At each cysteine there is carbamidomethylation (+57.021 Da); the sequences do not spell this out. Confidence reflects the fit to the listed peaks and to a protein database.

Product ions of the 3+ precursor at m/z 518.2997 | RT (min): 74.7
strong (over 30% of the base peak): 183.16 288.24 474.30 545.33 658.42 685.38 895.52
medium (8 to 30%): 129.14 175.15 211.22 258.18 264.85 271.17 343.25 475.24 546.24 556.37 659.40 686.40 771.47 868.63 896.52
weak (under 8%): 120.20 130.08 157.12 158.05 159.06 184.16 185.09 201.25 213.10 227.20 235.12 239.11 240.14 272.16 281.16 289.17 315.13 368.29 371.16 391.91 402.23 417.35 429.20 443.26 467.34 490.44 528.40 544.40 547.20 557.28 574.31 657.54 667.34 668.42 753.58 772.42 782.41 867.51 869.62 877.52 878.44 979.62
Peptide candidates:
  KQWLEPLLAGEIR (99%)
Elemental formula: C72H117N19O19 | Share of listed intensity explained: 75% | Measured neutral mass: 1551.877 Da
Assignments: 175.15 is y1 | 288.24 is y2 | 417.35 is y3 | 474.30 is y4 | 545.33 is y5 | 658.42 is y6 | 771.47 is y7 | 868.63 is y8 | 129.14 is b2++ | 443.26 is b3 | 556.37 is b4 | 685.38 is b5 | 343.25 is b5++ | 782.41 is b6 | 391.91 is b6++ | 895.52 is b7 | 157.12 is y1-H2O | 271.17 is y2-NH3 | 979.62 is y9-H2O | 667.34 is b5-H2O | 668.42 is b5-NH3 | 877.52 is b7-H2O | 159.06 is imm(W) | 475.24 is y4 iso1 | 546.24 is y5 iso1 | 557.28 is b4 iso1 | 659.40 is y6 iso1 | 686.40 is b5 iso1 | 772.42 is y7 iso1 | 869.62 is y8 iso1 | 896.52 is b7 iso1

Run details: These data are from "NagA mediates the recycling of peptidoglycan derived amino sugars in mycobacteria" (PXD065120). This sample is of Mycolicibacterium smegmatis origin. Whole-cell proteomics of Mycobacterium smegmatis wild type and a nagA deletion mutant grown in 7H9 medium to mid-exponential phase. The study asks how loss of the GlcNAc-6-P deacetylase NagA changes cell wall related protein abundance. Recorded for this sample: material: whole cells; medium: Middlebrook 7H9; time: mid-exponential phase (OD600 0.8); genotype: nagA deletion mutant. Proteins were digested with trypsin. Mass spectrometer: Orbitrap Fusion. The fragment scans are low resolution (about ±0.5 m/z).